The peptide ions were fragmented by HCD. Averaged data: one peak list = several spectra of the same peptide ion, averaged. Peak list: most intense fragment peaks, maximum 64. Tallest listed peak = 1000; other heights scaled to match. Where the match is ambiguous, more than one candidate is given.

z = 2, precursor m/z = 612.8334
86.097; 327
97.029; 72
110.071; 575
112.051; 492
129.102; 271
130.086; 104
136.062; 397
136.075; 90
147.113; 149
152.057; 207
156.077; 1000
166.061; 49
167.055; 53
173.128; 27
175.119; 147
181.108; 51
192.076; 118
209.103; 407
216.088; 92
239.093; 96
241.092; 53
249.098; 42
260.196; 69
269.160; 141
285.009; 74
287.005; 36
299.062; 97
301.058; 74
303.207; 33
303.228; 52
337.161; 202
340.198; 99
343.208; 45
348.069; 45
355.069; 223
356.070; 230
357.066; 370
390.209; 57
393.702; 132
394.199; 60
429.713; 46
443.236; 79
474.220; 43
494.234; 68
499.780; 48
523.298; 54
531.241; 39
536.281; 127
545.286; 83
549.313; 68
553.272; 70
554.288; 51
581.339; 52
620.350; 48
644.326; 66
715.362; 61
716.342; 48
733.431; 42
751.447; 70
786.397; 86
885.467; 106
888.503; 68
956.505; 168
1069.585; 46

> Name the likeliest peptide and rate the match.
AHQHGIAAVALH, 99%

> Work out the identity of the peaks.
86.097 Imm-L/I
110.071 Imm-H
156.077 y1
181.108 a2
209.103 b2
269.160 y2
337.161 b3
340.198 y3
393.702 b8 2+
394.199 b8 2+ isotope
443.236 b9 2+
474.220 b4
531.241 b5
581.339 y6
644.326 b6
715.362 b7
751.447 y8
786.397 b8
885.467 b9
888.503 y9
956.505 b10
1069.585 b11

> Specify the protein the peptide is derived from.
Hydroxycarboxylate dehydrogenase B (hcxB, P30178), residues 105 to 116.

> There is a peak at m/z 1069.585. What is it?
m/z 1069.585 corresponds to b11, i.e. the first 11 residues (AHQHGIAAVAL), charge 1+.

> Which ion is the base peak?
The ion y1 accounts for m/z 156.077: the last residue (H), charge 1+.